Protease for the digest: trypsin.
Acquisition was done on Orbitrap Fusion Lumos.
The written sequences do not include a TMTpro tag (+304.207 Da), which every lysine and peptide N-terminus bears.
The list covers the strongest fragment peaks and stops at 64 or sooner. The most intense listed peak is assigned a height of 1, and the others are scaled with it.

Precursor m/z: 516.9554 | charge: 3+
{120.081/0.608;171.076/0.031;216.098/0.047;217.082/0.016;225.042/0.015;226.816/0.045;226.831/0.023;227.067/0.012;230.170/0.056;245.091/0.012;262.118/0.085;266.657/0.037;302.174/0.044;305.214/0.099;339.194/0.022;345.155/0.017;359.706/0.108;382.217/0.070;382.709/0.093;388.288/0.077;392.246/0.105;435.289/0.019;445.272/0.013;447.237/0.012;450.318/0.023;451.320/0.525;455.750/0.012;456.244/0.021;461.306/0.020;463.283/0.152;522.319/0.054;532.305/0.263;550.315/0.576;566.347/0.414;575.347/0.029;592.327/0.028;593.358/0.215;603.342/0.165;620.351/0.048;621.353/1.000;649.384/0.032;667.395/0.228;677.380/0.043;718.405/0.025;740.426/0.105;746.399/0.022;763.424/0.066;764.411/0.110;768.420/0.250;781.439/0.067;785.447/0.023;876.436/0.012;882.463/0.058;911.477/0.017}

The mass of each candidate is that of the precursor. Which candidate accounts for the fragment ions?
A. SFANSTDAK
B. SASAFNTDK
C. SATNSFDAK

B, SASAFNTDK. Matched b and y ions: 2 for A, 10 for B and 3 for C.

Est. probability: 0.99
Interpreted peaks:
120.081  Imm-F
216.098  internal NT
217.082  internal TD
262.118  internal FN
305.214  whole tag
382.217  y4-H2O²⁺
382.709  y4-NH3²⁺
392.246  b1
435.289  a2
445.272  b2-H2O
451.320  y1
455.750  y5-H2O²⁺
456.244  y5-NH3²⁺
463.283  b2
522.319  a3
532.305  b3-H2O
550.315  b3
566.347  y2
593.358  a4
603.342  b4-H2O
621.353  b4
649.384  y3-H2O
667.395  y3
740.426  a5
763.424  y4-H2O
764.411  y4-NH3
768.420  b5
781.439  y4
882.463  b6
911.477  y5-NH3